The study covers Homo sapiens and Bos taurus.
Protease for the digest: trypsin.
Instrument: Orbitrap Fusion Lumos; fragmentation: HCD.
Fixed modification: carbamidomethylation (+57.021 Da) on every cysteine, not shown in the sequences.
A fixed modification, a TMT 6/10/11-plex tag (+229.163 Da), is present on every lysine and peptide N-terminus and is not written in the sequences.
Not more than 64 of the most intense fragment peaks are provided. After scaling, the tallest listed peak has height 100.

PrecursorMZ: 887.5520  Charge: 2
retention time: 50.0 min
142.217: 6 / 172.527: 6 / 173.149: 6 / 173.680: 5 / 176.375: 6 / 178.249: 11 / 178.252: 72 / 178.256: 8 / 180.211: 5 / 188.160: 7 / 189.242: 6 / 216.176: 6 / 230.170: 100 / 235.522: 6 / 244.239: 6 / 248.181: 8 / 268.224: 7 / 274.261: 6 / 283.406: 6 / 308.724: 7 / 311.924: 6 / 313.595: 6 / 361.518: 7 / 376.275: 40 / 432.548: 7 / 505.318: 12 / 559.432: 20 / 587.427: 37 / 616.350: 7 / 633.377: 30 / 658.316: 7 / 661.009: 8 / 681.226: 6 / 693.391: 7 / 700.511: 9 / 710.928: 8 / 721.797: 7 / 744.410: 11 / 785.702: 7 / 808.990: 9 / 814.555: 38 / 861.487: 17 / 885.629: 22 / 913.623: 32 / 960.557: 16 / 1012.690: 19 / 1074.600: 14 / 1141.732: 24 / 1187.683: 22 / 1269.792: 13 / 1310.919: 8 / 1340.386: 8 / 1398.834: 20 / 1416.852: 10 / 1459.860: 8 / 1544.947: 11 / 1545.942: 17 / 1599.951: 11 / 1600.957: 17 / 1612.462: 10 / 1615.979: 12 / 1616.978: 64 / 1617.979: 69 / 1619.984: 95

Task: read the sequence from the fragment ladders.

Precursor at m/z 887.5520 and 2+, hence neutral mass 1773.089 Da.

Reading from the C-terminal end, the y series starts at water plus a proton (19.018):
y1 376.275: +357.257 = K(+229.16)
y2 505.318: +129.043 = E
y3 633.377: +128.059 = Q
y5 861.487: +228.110 = a mass that would fit D + L/I, or E + V, or M + P
y6 960.557: +99.070 = V
y7 1074.600: +114.043 = N
y8 1187.683: +113.083 = L/I
Beyond the last y ion, up to the whole peptide (MH+): 586.41 = K(+229.16) with the terminal +229.16

The b series goes from the N-terminus, and its starting value is a proton (1.007):
b1 587.427: +586.420 = K(+229.16) with the terminal +229.16
b2 700.511: +113.084 = L/I
b3 814.555: +114.044 = N
b4 913.623: +99.068 = V
b5 1012.690: +99.067 = V
b6 1141.732: +129.042 = E
b7 1269.792: +128.060 = Q
b8 1398.834: +129.042 = E
(MH+ - H2O) less the final b ion: 357.25 = K(+229.16)

The assignment is KLNVVEQEK, and calculation gives its mass as 1773.097 Da. Note that the steps do not separate L from I.

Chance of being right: 99%
What each peak is:
- 376.275: y1
- 505.318: y2
- 633.377: y3
- 861.487: y5
- 960.557: y6
- 1074.600: y7
- 1187.683: y8
- 587.427: b1
- 700.511: b2
- 814.555: b3
- 913.623: b4
- 1012.690: b5
- 1141.732: b6
- 1269.792: b7
- 1398.834: b8
- 616.350: y3-NH3
- 744.410: y4-H2O
- 559.432: a1
- 885.629: a4
- 230.170: tag ion